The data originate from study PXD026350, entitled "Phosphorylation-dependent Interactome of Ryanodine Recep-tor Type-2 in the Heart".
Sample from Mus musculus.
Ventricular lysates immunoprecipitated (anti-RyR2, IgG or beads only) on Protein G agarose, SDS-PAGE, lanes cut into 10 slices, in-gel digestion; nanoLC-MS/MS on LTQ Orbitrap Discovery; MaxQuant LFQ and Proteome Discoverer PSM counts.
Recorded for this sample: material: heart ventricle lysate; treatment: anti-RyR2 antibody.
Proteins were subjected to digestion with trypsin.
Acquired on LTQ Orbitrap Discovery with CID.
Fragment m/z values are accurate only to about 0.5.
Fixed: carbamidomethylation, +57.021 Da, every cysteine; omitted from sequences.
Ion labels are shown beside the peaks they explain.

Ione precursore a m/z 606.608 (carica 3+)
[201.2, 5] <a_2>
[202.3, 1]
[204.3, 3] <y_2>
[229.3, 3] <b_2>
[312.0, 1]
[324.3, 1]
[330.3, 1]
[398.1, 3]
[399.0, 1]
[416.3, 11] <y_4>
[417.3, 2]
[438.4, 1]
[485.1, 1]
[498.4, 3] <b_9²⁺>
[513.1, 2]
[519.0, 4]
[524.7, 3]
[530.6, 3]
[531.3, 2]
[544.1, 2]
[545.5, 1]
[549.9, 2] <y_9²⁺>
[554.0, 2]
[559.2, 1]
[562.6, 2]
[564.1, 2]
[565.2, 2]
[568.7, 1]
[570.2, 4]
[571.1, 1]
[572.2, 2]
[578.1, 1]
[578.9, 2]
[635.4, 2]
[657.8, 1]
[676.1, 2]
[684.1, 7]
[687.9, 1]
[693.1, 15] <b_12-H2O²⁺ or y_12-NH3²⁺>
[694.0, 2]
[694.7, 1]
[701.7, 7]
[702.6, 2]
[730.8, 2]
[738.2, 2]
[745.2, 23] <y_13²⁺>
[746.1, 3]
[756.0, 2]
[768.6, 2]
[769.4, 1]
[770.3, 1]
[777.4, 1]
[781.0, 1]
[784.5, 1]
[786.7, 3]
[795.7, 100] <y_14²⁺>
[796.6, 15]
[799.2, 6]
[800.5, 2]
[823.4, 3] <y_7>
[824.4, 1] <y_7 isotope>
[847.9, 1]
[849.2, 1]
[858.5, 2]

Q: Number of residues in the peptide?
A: Residues: 16.

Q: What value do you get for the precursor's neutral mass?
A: That works out to 1816.802 Da: (m/z − 1.00728) × 3.

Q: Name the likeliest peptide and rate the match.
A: DLTSSDTFKEYDPDGK
P(correct): 0.99

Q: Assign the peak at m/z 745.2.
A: You are looking at y_13²⁺ at m/z 745.2, which corresponds to the last 13 residues (SSDTFKEYDPDGK), charge 2+.

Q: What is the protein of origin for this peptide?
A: Ryanodine receptor 2 (Ryr2, E9Q401), residues 4024 to 4039; it is shared, with other genes numbering 1.

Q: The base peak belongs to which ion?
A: The ion y_14²⁺ gives the peak at m/z 795.7; it corresponds to the last 14 residues (TSSDTFKEYDPDGK), charge 2+.

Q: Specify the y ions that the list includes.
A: y2, y4, y7, y9, y13 and y14.